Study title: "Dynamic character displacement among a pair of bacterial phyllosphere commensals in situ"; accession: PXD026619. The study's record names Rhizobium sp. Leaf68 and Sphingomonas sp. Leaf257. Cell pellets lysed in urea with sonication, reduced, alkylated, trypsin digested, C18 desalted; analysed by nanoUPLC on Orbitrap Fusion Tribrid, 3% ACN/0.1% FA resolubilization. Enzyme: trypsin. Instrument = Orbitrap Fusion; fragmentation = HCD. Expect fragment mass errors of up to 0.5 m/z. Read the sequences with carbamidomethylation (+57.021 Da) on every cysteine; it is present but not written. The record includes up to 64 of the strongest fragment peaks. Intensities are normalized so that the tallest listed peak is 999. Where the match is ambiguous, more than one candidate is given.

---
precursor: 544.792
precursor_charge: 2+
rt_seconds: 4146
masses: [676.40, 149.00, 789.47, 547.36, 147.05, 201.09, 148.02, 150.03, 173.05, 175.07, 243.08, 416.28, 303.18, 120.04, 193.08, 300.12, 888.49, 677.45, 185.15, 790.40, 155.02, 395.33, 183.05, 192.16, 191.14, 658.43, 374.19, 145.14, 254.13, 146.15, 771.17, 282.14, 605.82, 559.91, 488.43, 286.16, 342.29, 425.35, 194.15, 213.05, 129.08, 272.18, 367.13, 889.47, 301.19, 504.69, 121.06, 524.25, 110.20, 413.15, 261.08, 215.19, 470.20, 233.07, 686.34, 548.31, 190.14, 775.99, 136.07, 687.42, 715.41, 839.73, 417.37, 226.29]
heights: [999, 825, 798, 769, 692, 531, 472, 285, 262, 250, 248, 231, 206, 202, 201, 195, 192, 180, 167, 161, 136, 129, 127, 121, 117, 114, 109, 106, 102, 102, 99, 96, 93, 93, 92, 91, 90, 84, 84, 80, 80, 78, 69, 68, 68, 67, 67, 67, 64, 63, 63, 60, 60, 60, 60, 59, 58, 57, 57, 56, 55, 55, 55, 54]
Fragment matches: 175.07 = y1 +R | 303.18 = y2 +Q | 416.28 = y3 +L | 547.36 = y4 +M | 676.40 = y5 +E | 789.47 = y6 +L | 888.49 = y7 +V | 201.09 = b2 +EA | 300.12 = b3 +V | 413.15 = b4 +L | 286.16 = y2-NH3 | 183.05 = b2-H2O | 282.14 = b3-H2O | 524.25 = b5-H2O | 173.05 = a2 | 272.18 = a3 | 395.33 = y6++ or b4-H2O | 417.37 = y3 isotope | 548.31 = y4 isotope | 677.45 = y5 isotope | 790.40 = y6 isotope | 889.47 = y7 isotope
Putative peptide: EAVLEMLQR - confident, 99%
Modifications: none
Monoisotopic mass: 1087.5696 Da
Explained intensity: 49%
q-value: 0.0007
Observed mass: 1087.569 Da
Order taken from the database: E1-A2